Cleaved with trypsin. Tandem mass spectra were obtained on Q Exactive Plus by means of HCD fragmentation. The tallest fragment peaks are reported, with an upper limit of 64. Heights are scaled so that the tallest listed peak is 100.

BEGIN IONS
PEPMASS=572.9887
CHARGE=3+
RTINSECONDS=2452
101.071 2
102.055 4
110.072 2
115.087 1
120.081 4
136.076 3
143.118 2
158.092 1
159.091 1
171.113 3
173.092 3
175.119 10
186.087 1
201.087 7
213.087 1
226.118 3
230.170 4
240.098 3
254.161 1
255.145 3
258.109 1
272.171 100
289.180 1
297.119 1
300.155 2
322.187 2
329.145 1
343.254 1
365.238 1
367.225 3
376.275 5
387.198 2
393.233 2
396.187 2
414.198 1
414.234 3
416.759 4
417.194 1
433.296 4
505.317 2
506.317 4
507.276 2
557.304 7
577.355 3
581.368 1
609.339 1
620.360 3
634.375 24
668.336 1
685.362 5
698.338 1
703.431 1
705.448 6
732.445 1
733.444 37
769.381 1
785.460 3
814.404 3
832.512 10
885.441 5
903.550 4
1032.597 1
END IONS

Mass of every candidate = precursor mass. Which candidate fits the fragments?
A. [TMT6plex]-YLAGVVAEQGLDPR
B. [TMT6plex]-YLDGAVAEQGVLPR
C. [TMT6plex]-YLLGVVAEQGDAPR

Result: A, [TMT6plex]-YLAGVVAEQGLDPR.

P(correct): 99%
Assigned peaks: 175.119 [y1], 272.171 [y2], 387.198 [y3], 557.304 [y5], 685.362 [y6], 814.404 [y7], 885.441 [y8], 393.233 [b1], 506.317 [b2], 577.355 [b3], 634.375 [b4], 733.444 [b5], 832.512 [b6], 903.550 [b7], 1032.597 [b8], 158.092 [y1-NH3], 254.161 [y2-H2O], 255.145 [y2-NH3], 668.336 [y6-NH3], 365.238 [a1], 705.448 [a5], 143.118 [int. VA-CO], 171.113 [int. VA], 173.092 [int. AE-CO], 186.087 [int. QG], 201.087 [int. AE], 213.087 [int. DP], 240.098 [int. EQ-H2O], 258.109 [int. EQ], 300.155 [int. VAE], 329.145 [int. AEQ], 414.198 [int. QGLD], 101.071 [Imm-Q], 102.055 [Imm-E], 136.076 [Imm-Y], 230.170 [intact tag]